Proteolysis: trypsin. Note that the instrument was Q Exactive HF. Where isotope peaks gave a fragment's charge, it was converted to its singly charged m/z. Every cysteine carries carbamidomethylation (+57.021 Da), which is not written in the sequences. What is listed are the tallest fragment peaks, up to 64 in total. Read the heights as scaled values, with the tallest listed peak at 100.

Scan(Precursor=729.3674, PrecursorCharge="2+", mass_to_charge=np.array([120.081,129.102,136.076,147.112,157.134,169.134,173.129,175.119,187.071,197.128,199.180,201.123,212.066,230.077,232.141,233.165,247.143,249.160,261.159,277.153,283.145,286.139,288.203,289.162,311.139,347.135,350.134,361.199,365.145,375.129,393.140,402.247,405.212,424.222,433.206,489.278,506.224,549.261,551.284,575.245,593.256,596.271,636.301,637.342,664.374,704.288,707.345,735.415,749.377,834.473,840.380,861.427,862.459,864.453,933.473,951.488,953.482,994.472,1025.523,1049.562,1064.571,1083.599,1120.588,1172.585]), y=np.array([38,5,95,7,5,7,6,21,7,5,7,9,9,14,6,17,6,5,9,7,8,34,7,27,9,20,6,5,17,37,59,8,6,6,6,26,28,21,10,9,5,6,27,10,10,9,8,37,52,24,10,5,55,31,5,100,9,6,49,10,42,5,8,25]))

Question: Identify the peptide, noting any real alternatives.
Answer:
  ADVFYLISGMWR, 99%

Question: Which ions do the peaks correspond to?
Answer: y1 (175.119); y2 (361.199); y4 (549.261); y6 (749.377); y7 (862.459); y8 (1025.523); y9 (1172.585); b2 (187.071); b3 (286.139); b4 (433.206); b5 (596.271); a4 (405.212); FYL internal (424.222); imm F (120.081); imm Y (136.076)